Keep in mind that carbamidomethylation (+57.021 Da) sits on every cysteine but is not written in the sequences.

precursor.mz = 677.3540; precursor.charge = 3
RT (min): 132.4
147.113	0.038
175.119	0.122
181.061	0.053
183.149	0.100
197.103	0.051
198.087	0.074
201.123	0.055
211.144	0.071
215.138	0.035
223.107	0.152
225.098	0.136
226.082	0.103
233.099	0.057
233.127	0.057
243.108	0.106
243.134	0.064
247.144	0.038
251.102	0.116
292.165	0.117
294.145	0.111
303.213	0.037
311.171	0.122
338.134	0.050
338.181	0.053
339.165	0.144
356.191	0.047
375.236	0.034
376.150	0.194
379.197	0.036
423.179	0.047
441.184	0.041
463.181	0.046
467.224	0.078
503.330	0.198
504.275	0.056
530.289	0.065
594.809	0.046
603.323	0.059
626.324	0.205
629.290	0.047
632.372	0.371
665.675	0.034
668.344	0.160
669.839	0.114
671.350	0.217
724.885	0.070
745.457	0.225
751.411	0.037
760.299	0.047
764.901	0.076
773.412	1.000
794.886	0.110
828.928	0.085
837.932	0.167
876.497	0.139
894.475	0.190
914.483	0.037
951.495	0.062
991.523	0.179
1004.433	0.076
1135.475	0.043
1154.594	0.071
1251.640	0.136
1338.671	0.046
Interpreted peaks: 773.412 (y12^2) | 671.350 (precursor-18^3) | 894.475 (y14^2) | 837.932 (y13^2) | 668.344 (y10^2) | 339.165 (b3-17) | 225.098 (b2-18) | 175.119 (y1) | 243.108 (b2) | 226.082 (b2-17) | 183.149 (internal PL-28) | 828.928 (y13-18^2) | 467.224 (b4-18) | 764.901 (y12-17^2) | 211.144 (internal PL) | 724.885 (y11^2) | 530.289 (y8^2) | 243.134 (internal LE) | 951.495 (y15^2) | 338.181 (b3-18) | 356.191 (b3) | 594.809 (y9^2) | 914.483 (y7-17) | 215.138 (internal LE-28)
Top candidate: QNLEPLFEQYINN[-17.0265]LRR (prob. 0.35) / QNLEPLFEQYIN[-17.0265]NLRR (prob. 0.35)
The fragments leave the site open.

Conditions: Sample: Homo sapiens. The digestion used trypsin. Acquisition was done on Q Exactive HF.